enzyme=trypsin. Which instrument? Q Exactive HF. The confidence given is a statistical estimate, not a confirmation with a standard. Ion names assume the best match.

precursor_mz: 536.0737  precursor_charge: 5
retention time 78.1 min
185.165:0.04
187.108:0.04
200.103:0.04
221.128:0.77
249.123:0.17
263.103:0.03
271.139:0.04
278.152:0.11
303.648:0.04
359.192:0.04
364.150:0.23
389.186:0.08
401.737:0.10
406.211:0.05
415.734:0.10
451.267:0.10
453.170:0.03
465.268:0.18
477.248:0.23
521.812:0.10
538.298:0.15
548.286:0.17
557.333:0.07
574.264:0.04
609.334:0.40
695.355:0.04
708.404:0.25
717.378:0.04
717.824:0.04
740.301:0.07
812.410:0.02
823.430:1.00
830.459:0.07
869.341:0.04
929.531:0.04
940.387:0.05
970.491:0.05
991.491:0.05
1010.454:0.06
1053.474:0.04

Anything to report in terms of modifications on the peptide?
No reportable modification.

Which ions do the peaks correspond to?
y2 +MK	278.152
y3 +Q	406.211
y4 +A	477.248
y5 +A	548.286
y6 +F	695.355
y9 +GEE	1010.454
y10^2 +H	574.264
y13^2 +GVM	717.824
b6	717.378
b6^2	359.192
b7 +I	830.459
b7^2	415.734
b8 +V	929.531
b8^2	465.268
b9^2 +L	521.812
b10^2 +A	557.333
b18^2	991.491
y3-NH3	389.186
int. AAQ	271.139
int. HGEE	453.170

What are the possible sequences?
SKNHHLIVLAEGVMHGEEFAAQMK (99%)

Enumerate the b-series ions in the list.
b6, b7, b8, b9, b10 and b18.

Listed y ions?
y2, y3, y4, y5, y6, y9, y10 and y13.

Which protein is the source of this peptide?
ATP-dependent 6-phosphofructokinase (pfkA, Q8DTX6), residues 213 to 236.

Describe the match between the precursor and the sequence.
Referenced to the computed m/z of 536.0735, the error is +0.3 ppm.